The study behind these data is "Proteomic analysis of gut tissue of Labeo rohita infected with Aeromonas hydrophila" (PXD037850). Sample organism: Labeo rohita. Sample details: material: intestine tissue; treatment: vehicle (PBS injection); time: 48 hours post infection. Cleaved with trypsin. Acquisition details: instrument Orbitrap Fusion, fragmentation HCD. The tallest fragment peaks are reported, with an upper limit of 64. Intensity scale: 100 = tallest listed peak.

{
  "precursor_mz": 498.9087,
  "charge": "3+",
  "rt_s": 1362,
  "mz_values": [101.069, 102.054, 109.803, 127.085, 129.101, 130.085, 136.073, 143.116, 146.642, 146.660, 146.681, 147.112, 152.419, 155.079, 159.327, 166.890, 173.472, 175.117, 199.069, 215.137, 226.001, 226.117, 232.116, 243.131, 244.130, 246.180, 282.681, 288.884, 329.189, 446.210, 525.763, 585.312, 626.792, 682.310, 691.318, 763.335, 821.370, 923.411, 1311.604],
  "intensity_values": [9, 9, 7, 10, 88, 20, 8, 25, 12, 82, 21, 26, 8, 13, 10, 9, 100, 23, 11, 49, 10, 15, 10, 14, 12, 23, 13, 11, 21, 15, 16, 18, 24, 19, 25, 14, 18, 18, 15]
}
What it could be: {"LESDKTNEATC(cam)VK": "99%"}
Monoisotopic mass: 1493.7032 Da
Explained intensity: 39%
Backbone bonds with an ion: 6 of 12
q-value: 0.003
Matched peaks: 147.112 = y1, 246.180 = y2, 821.370 = y7, 525.763 = y9^2, 626.792 = y11^2, 691.318 = y12^2, 243.131 = b2, 129.101 = y1-H2O, 130.085 = y1-NH3, 682.310 = y12-H2O^2, 215.137 = a2, 102.054 = imm. E